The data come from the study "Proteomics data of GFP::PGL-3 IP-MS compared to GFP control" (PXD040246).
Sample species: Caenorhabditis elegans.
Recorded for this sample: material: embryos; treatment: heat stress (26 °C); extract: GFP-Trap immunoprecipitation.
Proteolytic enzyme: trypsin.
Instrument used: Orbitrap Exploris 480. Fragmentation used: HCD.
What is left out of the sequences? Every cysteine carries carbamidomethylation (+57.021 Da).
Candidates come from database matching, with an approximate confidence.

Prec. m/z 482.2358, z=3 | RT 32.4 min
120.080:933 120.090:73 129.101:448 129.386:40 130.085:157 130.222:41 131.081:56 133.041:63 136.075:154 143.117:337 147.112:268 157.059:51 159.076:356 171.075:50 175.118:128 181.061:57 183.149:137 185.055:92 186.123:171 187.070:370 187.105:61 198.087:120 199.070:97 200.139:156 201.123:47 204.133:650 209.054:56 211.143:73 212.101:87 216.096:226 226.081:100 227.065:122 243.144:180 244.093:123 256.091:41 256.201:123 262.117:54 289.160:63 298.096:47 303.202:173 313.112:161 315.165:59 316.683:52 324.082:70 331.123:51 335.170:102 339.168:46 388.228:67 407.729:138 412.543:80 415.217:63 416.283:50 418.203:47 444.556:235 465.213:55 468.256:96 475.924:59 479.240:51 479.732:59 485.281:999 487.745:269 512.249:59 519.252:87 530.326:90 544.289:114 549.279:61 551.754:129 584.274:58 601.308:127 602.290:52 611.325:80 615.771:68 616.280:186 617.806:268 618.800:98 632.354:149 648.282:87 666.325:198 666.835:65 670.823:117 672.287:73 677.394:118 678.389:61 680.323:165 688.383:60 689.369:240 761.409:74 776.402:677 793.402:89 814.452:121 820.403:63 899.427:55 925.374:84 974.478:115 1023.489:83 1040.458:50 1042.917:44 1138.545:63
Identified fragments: y1 +K at 147.112 | y2 +G at 204.133 | y3 +V at 303.202 | y4 +L at 416.283 | y5 +N at 530.326 | y6 +F at 677.394 | y7 +H at 814.452 | y7(2+) at 407.729 | y8 +C at 974.478 | y8(2+) at 487.745 | y9(2+) +I at 544.289 | y10(2+) +N at 601.308 | b2 +NE at 244.093 | y1-H2O at 129.101 | y1-NH3 at 130.085 | y2-H2O at 186.123 | y2-NH3 at 187.105 | b2-H2O at 226.081 | b2-NH3 at 227.065 | a2 at 216.096 | imm F at 120.080 | imm C(cam) at 133.041
Peptide: NENICHFNLVGK
Confidence: 0.99
Elemental formula: C62H97N19O19S; Error: -5.1 ppm; Intensity explained: 34%; Backbone bonds with an ion: 10 of 11; From protein: E3 ubiquitin-protein ligase makorin (lep-2, Q9N373); Protein positions: 32-43; Species: Caenorhabditis elegans; Order not fixed by the main ion series: N1-E2